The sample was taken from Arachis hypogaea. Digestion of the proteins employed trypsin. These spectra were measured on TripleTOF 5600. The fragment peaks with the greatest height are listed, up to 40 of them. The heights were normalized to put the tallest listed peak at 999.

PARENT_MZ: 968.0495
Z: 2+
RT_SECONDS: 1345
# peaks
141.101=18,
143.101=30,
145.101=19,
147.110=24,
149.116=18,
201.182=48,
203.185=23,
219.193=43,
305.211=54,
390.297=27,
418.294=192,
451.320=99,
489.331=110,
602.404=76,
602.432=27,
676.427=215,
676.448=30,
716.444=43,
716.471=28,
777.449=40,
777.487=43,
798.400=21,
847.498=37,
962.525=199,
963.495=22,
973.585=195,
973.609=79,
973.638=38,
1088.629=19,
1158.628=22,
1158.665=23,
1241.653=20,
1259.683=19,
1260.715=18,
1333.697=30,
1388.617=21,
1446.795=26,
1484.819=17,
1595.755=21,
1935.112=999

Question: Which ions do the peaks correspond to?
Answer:
y1 +K[iTRAQ8plex]	451.320
y3 +PQ	676.427
y4 +T	777.487
y6 +PV	973.609
y7 +D	1088.629
y9 +NM	1333.697
y10 +I	1446.795
b1 +[iTRAQ8plex]-I	418.294
b2 +A	489.331
b4 +IN	716.471
b5 +M	847.498
b6 +D	962.525
b8 +PV	1158.665
b9 +T	1259.683
b11 +PQ	1484.819
a1	390.297
precursor	1935.112
intact tag	305.211

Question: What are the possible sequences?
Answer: [iTRAQ8plex]-IAINMDPVTPQK[iTRAQ8plex], 99%